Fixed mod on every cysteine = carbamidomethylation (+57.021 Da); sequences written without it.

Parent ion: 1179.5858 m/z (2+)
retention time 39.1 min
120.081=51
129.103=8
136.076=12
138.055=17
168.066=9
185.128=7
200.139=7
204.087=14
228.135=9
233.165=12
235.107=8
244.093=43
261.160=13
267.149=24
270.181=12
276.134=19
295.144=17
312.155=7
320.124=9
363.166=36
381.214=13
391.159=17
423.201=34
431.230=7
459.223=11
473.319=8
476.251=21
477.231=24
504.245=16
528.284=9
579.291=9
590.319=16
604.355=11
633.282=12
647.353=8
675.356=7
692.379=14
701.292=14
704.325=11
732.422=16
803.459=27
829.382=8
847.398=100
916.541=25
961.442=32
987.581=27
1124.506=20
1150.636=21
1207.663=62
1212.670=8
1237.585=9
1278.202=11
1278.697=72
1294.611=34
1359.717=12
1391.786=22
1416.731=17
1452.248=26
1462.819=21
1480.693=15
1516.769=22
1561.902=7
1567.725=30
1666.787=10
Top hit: FFQVGLVSWGLYNPCLGSADK, probability 0.99
Modified residues: only the fixed ones
Chemical formula: C110H160N26O30S
Monoisotopic mass: 2357.1514 Da
Protein match: Complement C2 (C2, P06681)
Protein positions: 691-711
Marked peaks: 120.08 imm(F); 129.10 y1-H2O; 136.08 imm(Y); 267.15 a2; 270.18 int. VGL; 295.14 b2; 423.20 b3; 459.22 y5-H2O; 477.23 y5; 579.29 b5; 590.32 y6; 675.36 b6-NH3; 692.38 b6; 829.38 y8-H2O; 847.40 y8; 961.44 y9; 1124.51 y10; 1237.59 y11; 1294.61 y12; 1480.69 y13; 1567.73 y14; 1666.79 y15

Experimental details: Taxonomy: Homo sapiens. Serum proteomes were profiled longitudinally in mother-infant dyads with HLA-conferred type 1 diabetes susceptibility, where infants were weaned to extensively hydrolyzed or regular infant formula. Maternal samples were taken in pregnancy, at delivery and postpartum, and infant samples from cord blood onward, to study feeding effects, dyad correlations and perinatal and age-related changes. Conditions of this sample: material: serum; clinical group: HLA-conferred type 1 diabetes risk. Proteins were cut into peptides with trypsin. Note that the data were acquired on Q Exactive HF with HCD fragmentation.